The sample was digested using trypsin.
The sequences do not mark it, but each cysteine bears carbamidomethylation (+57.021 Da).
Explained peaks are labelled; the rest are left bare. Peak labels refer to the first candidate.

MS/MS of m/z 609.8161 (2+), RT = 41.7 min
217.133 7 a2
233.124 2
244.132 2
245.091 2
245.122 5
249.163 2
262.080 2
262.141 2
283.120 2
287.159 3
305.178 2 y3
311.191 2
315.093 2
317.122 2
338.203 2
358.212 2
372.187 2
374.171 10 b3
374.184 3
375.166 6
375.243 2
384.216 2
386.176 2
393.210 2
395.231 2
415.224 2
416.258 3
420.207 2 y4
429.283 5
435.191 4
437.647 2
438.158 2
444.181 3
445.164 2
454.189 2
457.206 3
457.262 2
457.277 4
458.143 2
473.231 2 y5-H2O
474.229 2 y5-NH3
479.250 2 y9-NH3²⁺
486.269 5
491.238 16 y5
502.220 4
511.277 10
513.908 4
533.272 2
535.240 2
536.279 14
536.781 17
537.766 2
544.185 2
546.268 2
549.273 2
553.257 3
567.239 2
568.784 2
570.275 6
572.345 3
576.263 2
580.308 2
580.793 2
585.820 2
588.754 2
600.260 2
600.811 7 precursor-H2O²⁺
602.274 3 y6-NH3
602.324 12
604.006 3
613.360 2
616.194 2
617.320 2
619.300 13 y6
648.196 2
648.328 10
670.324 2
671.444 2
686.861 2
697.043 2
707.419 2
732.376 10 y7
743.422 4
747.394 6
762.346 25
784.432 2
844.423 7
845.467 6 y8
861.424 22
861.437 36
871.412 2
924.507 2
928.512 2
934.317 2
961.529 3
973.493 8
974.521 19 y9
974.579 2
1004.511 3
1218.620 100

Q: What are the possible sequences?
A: MIELLQADGKT
Est. probability: 99%

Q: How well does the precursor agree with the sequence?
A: With a calculated m/z of 609.8236, the error comes to -12.2 ppm.

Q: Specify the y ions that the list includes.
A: y3, y4, y5, y6, y7, y8 and y9.